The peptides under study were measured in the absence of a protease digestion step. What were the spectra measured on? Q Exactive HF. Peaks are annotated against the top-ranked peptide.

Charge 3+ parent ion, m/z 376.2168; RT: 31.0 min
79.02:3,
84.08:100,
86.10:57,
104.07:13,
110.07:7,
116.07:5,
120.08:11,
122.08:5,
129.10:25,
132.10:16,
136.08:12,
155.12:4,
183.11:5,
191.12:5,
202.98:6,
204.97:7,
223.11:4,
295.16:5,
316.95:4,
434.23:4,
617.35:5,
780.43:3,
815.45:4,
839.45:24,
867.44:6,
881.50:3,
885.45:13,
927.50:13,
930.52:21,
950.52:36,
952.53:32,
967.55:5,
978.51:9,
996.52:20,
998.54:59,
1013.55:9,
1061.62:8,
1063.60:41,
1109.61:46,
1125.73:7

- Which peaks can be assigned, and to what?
  84.08 imm K-NH3; 998.54 y8; 86.10 imm L/I; 132.10 y1; 927.50 y7; 136.08 imm Y; 120.08 imm F; 978.51 b8-NH3; 617.35 b5; 183.11 b2-NH3; 295.16 y2; 815.45 b7-NH3; 780.43 y6

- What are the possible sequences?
  * KAFNRKSYL - strong, 90%
* KAFRNKSYL - very weak, 10%